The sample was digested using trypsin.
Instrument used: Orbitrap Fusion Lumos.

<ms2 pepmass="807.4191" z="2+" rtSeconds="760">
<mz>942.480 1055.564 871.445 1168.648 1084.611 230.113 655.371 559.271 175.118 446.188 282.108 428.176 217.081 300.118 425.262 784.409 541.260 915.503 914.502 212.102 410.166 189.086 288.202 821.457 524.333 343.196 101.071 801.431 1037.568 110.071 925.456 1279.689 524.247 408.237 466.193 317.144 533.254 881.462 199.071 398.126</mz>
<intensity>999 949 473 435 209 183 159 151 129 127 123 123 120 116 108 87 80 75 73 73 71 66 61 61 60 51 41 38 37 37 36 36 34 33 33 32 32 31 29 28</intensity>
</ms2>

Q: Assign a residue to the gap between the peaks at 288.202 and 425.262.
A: That is a gap of 137.060, so it matches histidine (H) (residue mass 137.059).

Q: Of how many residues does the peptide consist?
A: 14 residues in total.

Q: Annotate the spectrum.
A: 175.12 (y1 +R); 288.20 (y2 +L); 425.26 (y3 +H); 524.33 (y4 +V); 655.37 (y5 +M); 784.41 (y6 +E); 871.45 (y7 +S); 942.48 (y8 +A); 1055.56 (y9 +L); 1168.65 (y10 +L); 217.08 (b2 +DT); 446.19 (b4 +TQ); 559.27 (b5 +L); 408.24 (y3-NH3); 925.46 (y8-NH3); 1279.69 (y11-NH3); 199.07 (b2-H2O); 300.12 (b3-H2O); 428.18 (b4-H2O); 541.26 (b5-H2O); 189.09 (a2); 212.10 (TQ-H2O internal); 230.11 (TQ internal); 343.20 (TQL internal); 101.07 (imm. Q); 110.07 (imm. H)

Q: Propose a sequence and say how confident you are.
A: DTTQLLASEMVHLR (0.99)

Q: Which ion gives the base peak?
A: The identity of the m/z 942.480 peak is y8: the last 8 residues (ASEMVHLR), charge 1+.

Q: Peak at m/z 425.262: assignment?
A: m/z 425.262, ion y3, the last 3 residues (HLR), charge 1+.

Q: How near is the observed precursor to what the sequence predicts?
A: Error -0.4 ppm vs. calculated m/z 807.4194.

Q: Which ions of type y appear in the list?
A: y1, y2, y3, y4, y5, y6, y7, y8, y9 and y10.